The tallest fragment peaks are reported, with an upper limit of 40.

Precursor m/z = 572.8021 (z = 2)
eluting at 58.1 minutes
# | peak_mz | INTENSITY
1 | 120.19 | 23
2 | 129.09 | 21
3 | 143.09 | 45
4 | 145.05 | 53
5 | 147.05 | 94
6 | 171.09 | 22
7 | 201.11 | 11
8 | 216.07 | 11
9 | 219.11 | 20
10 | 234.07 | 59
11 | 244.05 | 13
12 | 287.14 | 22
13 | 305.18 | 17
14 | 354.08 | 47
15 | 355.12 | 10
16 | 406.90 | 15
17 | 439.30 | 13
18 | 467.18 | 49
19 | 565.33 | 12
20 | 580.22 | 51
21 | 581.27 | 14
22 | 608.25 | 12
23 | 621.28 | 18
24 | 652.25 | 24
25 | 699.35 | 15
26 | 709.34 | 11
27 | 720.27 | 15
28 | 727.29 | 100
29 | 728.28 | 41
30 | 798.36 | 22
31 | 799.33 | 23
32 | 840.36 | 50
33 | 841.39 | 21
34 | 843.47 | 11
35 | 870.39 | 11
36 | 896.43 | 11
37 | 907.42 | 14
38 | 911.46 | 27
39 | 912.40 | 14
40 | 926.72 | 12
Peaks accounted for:
- y2-18, 129.09
- y2, 147.05
- y3-18, 216.07
- y3, 234.07
- y4-18, 287.14
- y4, 305.18
- b3, 354.08
- b3+i, 355.12
- b4, 467.18
- y6, 565.33
- b5, 580.22
- b5+i, 581.27
- a6, 699.35
- b6-18, 709.34
- b6, 727.29
- b6+i, 728.28
- b7, 840.36
- b7+i, 841.39
- b8, 911.46
- b8+i, 912.40
Peptide: TDHILFIASGA
Confidence: 99%
Competing matches: none in contention
Chemical formula: C52H81N13O16
Cleavages seen: 7 of 10
Neutral mass: 1143.590 Da
Termini: one end was not made by the enzyme
Residues whose order the peaks leave open: T1-H3, G10-A11

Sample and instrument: Enzyme used for proteolysis: trypsin. Acquisition details: instrument Orbitrap Fusion, fragmentation HCD. Fragment m/z values are accurate only to about 0.5.